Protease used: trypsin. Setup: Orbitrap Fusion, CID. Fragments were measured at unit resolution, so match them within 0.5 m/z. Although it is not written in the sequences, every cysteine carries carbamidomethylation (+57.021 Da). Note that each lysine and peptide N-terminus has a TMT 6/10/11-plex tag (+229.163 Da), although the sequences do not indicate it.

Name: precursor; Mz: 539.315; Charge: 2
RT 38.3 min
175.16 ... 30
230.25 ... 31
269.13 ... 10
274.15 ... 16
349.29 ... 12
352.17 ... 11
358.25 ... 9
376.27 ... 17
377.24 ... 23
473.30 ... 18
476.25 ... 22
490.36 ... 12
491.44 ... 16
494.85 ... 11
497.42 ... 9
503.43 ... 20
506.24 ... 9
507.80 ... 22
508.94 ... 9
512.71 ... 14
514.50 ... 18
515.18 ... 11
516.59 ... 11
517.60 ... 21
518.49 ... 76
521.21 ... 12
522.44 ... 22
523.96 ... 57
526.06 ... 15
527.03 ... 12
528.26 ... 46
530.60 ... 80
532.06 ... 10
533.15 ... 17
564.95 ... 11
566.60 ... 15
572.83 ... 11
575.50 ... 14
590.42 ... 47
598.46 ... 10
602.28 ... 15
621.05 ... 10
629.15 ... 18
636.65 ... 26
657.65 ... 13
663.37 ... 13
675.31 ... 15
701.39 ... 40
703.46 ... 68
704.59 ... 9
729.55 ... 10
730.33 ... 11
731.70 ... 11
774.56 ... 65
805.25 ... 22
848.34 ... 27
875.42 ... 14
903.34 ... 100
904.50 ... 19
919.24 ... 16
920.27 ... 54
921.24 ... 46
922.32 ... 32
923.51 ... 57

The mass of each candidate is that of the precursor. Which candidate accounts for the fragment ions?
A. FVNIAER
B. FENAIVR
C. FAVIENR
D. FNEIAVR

The answer is A. How many b and y ions does each candidate match? 9 for A, 7 for B, 4 for C and 6 for D.

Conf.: confident, 98%
Assignments: y1 at 175.16, a1 at 349.29, b1 at 377.24, b2 at 476.25, precursor-H2O(2+) at 530.60, b3 at 590.42, y5 at 602.28, y6 at 701.39, b4 at 703.46, b4 13C at 704.59, b5 at 774.56